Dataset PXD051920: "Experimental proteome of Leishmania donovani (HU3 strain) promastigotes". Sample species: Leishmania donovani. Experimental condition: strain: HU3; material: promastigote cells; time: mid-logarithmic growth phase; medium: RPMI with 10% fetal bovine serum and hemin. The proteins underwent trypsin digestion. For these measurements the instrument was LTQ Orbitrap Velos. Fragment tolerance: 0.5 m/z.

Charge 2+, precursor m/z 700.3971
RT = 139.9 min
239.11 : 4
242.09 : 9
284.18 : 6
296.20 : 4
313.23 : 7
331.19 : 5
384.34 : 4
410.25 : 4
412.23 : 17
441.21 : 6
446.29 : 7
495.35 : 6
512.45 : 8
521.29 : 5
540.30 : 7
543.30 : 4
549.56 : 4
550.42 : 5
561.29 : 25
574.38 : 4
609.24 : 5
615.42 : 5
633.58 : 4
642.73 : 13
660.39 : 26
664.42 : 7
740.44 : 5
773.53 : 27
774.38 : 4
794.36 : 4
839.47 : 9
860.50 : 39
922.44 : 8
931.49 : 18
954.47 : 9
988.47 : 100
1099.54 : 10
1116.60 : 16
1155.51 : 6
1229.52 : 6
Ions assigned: y3+ +ALK at 331.19 | y4+ +D at 446.29 | y5+ +D at 561.29 | y6+ +V at 660.39 | y7+ +L at 773.53 | y8+ +S at 860.50 | y9+ +A at 931.49 | y10+ +G at 988.47 | y11+ +Q at 1116.60 | y12+ +L at 1229.52 | y12++ at 615.42 | b3+ +VAL at 284.18 | b4+ +Q at 412.23 | b6+ +GA at 540.30 | b8+ +SL at 740.44 | b9+ +V at 839.47 | b10+ +D at 954.47 | y2-H2O+ at 242.09 | y3-H2O+ at 313.23 | y5-H2O+ at 543.30 | y11-NH3+ at 1099.54 | b7-H2O+ at 609.24 | a4+ at 384.34 | a5+ at 441.21 | a6+ at 512.45 | y7+ iso1 at 774.38
What it could be:
- VALQGASLVDDALK, 0.99
Modified residues: none | Molecular formula: C61H106N16O21 | Precursor error: +5.6 ppm | Backbone bonds with an ion: 10 of 13 | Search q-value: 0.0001 | Neutral mass: 1398.780 Da